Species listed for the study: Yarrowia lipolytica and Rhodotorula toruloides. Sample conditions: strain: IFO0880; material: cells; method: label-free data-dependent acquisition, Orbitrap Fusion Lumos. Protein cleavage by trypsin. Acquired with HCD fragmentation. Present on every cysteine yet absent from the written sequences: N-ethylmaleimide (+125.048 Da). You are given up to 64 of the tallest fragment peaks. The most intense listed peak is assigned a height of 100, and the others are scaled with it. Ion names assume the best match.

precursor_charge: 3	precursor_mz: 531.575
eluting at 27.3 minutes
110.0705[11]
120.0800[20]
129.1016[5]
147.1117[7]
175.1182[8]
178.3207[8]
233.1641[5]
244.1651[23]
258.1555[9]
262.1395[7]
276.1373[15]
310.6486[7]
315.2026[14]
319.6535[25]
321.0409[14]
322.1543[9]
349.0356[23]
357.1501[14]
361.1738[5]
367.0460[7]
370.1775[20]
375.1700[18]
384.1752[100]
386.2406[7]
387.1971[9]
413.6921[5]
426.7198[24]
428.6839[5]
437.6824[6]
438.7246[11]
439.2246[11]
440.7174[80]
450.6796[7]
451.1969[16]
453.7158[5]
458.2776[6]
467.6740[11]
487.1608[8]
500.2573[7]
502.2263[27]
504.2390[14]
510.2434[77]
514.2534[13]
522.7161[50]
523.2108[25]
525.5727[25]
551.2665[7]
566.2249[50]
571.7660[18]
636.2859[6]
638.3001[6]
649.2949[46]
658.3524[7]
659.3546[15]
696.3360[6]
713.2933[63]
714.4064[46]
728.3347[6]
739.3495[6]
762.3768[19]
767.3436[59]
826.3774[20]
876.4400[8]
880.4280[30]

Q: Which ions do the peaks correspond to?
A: 175.1182 = y_1 +R, 322.1543 = y_2 +M(+15.99), 451.1969 = y_3 +E, 566.2249 = y_4 +D, 713.2933 = y_5 +F, 357.1501 = y_5²⁺, 826.3774 = y_6 +L, 413.6921 = y_6²⁺, 728.3347 = y_11²⁺, 551.2665 = b_4, 276.1373 = b_4²⁺, 638.3001 = b_5 +S, 319.6535 = b_5²⁺, 767.3436 = b_6 +E, 384.1752 = b_6²⁺, 880.4280 = b_7 +L, 440.7174 = b_7²⁺, 514.2534 = b_8²⁺ +F, 571.7660 = b_9²⁺ +D, 636.2859 = b_10²⁺ +E, 258.1555 = y_2-CH4SO, 387.1971 = y_3-CH4SO, 502.2263 = y_4-CH4SO, 649.2949 = y_5-CH4SO, 762.3768 = y_6-CH4SO, 696.3360 = y_11-CH4SO²⁺, 310.6486 = b_5-H2O²⁺, 375.1700 = b_6-H2O²⁺, 739.3495 = a_6, 510.2434 = prec-CH4SO³⁺, 525.5727 = prec-H2O³⁺, 110.0705 = immonium H, 120.0800 = immonium F

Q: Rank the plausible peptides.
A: HRQESELFDEM(+15.99)R [secure]

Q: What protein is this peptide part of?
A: signal-recognition-particle GTPase (FGENESH: predicted gene_3.628, A0A0K3CGN9, Rhodotorula toruloides), residues 210 to 221; it is shared, with other genes numbering 2.

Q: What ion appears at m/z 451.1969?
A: The signal at m/z 451.1969 is annotated y_3: the last 3 residues (EMR), charge 1+.

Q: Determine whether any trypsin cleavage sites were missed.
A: The count is 1, after R2.